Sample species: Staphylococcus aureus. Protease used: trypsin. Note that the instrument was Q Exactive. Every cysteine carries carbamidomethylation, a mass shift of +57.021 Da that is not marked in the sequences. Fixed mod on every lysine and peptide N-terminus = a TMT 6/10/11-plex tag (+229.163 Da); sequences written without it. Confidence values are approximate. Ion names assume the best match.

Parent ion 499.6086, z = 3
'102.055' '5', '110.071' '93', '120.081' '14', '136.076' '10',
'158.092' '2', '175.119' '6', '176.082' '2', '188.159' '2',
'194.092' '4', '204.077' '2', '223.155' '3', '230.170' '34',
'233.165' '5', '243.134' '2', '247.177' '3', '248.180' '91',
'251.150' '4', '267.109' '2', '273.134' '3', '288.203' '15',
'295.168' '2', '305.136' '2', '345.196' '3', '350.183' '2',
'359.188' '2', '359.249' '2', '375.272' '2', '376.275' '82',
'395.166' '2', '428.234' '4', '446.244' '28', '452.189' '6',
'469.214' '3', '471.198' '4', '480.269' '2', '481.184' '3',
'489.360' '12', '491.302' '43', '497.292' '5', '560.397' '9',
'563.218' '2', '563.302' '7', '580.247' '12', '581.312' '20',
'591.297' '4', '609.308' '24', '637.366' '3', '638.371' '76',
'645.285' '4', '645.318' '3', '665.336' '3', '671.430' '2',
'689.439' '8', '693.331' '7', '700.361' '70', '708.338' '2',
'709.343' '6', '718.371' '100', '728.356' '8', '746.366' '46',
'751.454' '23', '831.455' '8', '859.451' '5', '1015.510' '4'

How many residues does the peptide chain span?
A total of 8 residues.

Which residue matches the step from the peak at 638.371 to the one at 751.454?
The observed gap, 113.083, agrees with the residue mass of leucine or isoleucine (L/I), 113.084.

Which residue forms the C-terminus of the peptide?
Residue: lysine (K).

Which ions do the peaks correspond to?
* 376.275 = y1 +K
* 491.302 = y2 +D
* 638.371 = y3 +F
* 751.454 = y4 +L
* 446.244 = b2 +ES
* 609.308 = b3 +Y
* 746.366 = b4 +H
* 859.451 = b5 +L
* 359.249 = y1-NH3
* 428.234 = b2-H2O
* 591.297 = b3-H2O
* 728.356 = b4-H2O
* 581.312 = a3
* 718.371 = a4
* 831.455 = a5
* 223.155 = int HL-CO
* 251.150 = int HL
* 102.055 = immonium E
* 110.071 = immonium H
* 120.081 = immonium F
* 136.076 = immonium Y
* 230.170 = intact tag

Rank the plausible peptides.
ESYHLFDK
Match confidence: near certain, 99%

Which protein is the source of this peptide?
D-lactate dehydrogenase (ldhD, P72357), residues 211 to 218; it is shared, with other genes numbering 3.

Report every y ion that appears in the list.
y1, y2, y3 and y4.